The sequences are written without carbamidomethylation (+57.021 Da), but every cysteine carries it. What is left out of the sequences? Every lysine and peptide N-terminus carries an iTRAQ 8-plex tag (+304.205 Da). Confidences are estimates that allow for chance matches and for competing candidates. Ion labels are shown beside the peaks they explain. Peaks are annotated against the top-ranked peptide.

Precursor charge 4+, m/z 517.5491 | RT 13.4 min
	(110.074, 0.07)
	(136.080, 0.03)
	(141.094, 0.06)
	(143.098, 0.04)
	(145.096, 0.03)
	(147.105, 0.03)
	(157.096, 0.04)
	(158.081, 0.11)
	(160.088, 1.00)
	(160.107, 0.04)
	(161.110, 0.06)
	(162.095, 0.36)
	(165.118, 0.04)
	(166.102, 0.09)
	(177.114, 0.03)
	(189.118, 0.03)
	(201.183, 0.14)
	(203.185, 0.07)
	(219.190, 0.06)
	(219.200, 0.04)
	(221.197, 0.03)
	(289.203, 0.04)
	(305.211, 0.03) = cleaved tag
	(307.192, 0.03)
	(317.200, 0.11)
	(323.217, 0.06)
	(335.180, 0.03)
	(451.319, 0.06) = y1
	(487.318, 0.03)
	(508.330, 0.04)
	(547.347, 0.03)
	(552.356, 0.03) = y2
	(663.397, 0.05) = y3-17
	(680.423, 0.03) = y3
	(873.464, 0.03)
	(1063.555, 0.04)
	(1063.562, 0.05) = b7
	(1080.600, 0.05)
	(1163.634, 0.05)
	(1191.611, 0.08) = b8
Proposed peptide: SREDLSAQPVQTK (confidence 0.90)
Formula: C74[13C]14H151N25[15N]2O29
Calculated mass: 2066.1581 Da
Precursor mass error: +4.4 ppm
Share of listed intensity explained: 10%
Bond coverage: 5 of 12
Protein match: Tight junction protein 1 (Tjp1, P39447)
Residues: 617-629
Species: Mus musculus
Order not fixed by the main ion series: S1-A7, P9-V10

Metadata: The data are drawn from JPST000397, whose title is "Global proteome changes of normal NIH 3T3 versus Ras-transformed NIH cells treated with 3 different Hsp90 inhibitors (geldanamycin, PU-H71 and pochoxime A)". Sample organism: Mus musculus. Peptides were produced with trypsin as the protease. Mass spectrometer: TripleTOF 5600.